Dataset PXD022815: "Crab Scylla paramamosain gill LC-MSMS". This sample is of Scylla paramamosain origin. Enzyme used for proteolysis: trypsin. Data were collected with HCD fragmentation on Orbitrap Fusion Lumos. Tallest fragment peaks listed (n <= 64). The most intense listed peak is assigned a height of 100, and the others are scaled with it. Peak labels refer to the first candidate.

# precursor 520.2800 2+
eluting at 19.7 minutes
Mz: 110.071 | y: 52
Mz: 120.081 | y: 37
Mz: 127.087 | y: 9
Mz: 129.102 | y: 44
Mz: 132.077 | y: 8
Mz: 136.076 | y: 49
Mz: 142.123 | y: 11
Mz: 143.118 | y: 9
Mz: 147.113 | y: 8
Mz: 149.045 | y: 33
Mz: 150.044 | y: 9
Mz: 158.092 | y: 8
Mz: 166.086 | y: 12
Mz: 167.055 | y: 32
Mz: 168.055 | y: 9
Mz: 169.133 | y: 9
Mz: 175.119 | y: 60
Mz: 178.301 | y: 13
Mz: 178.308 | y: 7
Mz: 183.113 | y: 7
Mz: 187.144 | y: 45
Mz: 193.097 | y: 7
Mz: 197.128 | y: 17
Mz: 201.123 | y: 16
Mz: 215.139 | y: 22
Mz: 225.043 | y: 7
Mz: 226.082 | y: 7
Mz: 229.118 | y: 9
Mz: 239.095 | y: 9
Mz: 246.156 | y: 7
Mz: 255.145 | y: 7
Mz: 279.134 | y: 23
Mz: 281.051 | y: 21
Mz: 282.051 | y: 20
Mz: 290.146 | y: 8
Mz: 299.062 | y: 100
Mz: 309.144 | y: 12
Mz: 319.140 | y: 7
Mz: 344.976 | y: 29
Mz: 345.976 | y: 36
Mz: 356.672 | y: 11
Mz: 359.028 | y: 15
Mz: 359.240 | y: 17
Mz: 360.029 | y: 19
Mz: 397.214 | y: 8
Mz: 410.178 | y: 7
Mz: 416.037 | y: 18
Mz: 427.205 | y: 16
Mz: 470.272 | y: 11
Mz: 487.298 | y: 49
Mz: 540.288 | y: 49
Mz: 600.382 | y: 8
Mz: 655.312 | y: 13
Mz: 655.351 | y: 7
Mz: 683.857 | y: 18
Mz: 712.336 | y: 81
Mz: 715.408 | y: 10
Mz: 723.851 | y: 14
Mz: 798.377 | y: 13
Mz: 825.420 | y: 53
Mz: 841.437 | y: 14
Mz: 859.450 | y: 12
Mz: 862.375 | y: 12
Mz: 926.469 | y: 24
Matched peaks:
* 175.119 = y1
* 290.146 = y2
* 427.205 = y3
* 540.288 = y4
* 655.312 = y5
* 712.336 = y6
* 356.672 = y6++
* 825.420 = y7
* 926.469 = y8
* 215.139 = b2
* 158.092 = y1-NH3
* 410.178 = y3-NH3
* 197.128 = b2-H2O
* 187.144 = a2
* 110.071 = Imm-H
Call: LTLGDIHDR
Chance of being right: 0.99
Alternatives: -
Formula: C44H74N14O15; Theoretical neutral mass: 1038.5458 Da; Precursor error: -0.3 ppm; Matched intensity: 35%; Cleavages seen: 8 of 8; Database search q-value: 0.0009; Neutral mass: 1038.545 Da; Order not fixed by the main ion series: none